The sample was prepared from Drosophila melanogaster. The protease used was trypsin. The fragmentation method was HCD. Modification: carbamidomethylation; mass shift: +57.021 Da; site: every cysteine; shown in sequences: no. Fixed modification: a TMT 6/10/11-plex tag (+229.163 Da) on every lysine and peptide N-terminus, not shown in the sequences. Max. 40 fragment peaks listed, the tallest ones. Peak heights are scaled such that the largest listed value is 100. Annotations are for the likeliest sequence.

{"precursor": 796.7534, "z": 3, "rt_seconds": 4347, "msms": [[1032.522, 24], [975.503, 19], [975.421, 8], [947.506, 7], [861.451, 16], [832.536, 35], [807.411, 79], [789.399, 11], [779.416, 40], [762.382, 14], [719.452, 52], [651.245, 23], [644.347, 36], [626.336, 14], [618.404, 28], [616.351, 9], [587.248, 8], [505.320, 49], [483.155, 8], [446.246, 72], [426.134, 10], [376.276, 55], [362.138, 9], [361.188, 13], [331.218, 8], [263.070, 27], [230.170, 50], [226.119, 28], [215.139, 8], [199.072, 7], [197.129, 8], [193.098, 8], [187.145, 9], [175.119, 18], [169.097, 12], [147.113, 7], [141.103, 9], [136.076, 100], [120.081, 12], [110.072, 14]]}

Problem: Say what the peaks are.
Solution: 136.076 -> Y immonium; 807.411 -> b5; 446.246 -> b2; 376.276 -> y1; 719.452 -> y4; 230.170 -> cleaved tag; 505.320 -> y2; 779.416 -> a5; 644.347 -> b4; 832.536 -> y5; 226.119 -> PAG internal; 618.404 -> y3; 263.070 -> M(+15.99)D internal; 1032.522 -> b8; 651.245 -> PAGYM(+15.99)D internal; 975.503 -> b7; 626.336 -> b4-H2O; 169.097 -> PA internal; 789.399 -> b5-H2O; 426.134 -> YM(+15.99)D internal; 141.103 -> PA-CO internal; 187.145 -> IT-CO internal; 362.138 -> M(+15.99)DV internal; 616.351 -> a4; 197.129 -> IT-H2O internal; 215.139 -> IT internal; 331.218 -> b1; 483.155 -> GYM(+15.99)D internal; 947.506 -> a7

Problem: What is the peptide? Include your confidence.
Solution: TDPTYPAGYM(+15.99)DVITLEK
Confidence: high